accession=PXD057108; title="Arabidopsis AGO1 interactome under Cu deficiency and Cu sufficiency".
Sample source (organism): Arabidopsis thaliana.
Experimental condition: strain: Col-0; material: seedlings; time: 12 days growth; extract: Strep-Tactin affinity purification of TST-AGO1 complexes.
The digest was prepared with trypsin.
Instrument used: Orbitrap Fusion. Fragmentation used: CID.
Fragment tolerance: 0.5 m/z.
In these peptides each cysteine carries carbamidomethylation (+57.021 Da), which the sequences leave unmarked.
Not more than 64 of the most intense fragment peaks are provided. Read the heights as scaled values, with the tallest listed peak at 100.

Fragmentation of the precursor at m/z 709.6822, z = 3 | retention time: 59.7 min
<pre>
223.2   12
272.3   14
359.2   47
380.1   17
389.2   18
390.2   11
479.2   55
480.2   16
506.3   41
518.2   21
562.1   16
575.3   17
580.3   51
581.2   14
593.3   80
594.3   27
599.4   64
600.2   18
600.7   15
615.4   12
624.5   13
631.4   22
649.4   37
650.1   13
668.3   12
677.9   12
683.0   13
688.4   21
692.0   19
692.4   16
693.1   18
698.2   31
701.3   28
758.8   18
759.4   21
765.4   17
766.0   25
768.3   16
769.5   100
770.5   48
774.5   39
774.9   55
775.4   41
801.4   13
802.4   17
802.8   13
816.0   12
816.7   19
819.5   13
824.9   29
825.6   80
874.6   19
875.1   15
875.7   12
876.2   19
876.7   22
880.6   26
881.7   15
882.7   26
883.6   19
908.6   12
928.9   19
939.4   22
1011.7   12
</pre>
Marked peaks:
m/z 272.3: y2
m/z 359.2: y3
m/z 506.3: y4
m/z 593.3: y5
m/z 880.6: y8
m/z 774.5: y15^2+
m/z 824.9: y16^2+
m/z 874.6: y17^2+
m/z 380.1: b3
m/z 479.2: b4
m/z 580.3: b5
m/z 624.5: b12^2+
m/z 575.3: y5-H2O
m/z 688.4: y6-H2O
m/z 802.4: b16-H2O^2+
m/z 223.2: a2
m/z 649.4: a6
m/z 480.2: b4 M+1
m/z 581.2: b5 M+1
m/z 594.3: y5 M+1
m/z 881.7: y8 M+1
Leading candidate: SYEVTPSPADSISSLSFSPR (90%)
PTMs: none | Observed mass: 2126.025 Da